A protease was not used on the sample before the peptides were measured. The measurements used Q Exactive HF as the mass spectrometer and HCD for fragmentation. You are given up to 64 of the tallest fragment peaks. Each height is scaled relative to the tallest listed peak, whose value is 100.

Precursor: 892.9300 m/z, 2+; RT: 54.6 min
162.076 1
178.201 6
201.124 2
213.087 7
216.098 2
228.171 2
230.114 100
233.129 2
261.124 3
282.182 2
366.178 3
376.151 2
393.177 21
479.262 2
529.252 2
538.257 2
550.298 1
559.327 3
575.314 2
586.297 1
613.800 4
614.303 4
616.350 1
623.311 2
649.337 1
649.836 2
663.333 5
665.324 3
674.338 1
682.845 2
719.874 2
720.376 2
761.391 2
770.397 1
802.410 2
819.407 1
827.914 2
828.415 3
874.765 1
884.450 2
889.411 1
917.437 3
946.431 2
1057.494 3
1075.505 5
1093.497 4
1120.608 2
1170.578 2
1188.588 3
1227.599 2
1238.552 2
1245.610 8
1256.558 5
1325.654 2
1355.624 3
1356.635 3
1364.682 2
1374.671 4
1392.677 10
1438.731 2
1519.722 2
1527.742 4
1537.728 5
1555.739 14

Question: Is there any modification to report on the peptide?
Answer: No, none.

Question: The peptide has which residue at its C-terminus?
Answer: It is asparagine (N).

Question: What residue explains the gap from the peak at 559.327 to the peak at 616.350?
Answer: They sit 57.023 apart, and that matches glycine (G) (residue mass 57.021).

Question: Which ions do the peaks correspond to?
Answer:
- 230.114: y2 +PN
- 393.177: y3 +Y
- 201.124: b2 +VT
- 559.327: b5 +VKM
- 616.350: b6 +G
- 802.410: b8 +AD
- 917.437: b9 +D
- 1075.505: b11 +GT
- 538.257: b11(2+)
- 1188.588: b12 +L
- 1245.610: b13 +G
- 623.311: b13(2+)
- 1392.677: b14 +F
- 1555.739: b15 +Y
- 213.087: y2-NH3
- 376.151: y3-NH3
- 282.182: b3-H2O
- 1057.494: b11-H2O
- 529.252: b11-H2O(2+)
- 1170.578: b12-H2O
- 1227.599: b13-H2O
- 614.303: b13-H2O(2+)
- 1374.671: b14-H2O
- 1537.728: b15-H2O
- 1364.682: a14
- 1527.742: a15
- 228.171: internal VK
- 233.129: internal YP-CO
- 261.124: internal YP

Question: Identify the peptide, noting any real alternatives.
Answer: VTVKMGADDGTLGFYPN
P(correct): 99%

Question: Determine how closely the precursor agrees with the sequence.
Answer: The theoretical value, m/z 892.9298, yields a relative error of +0.2 ppm.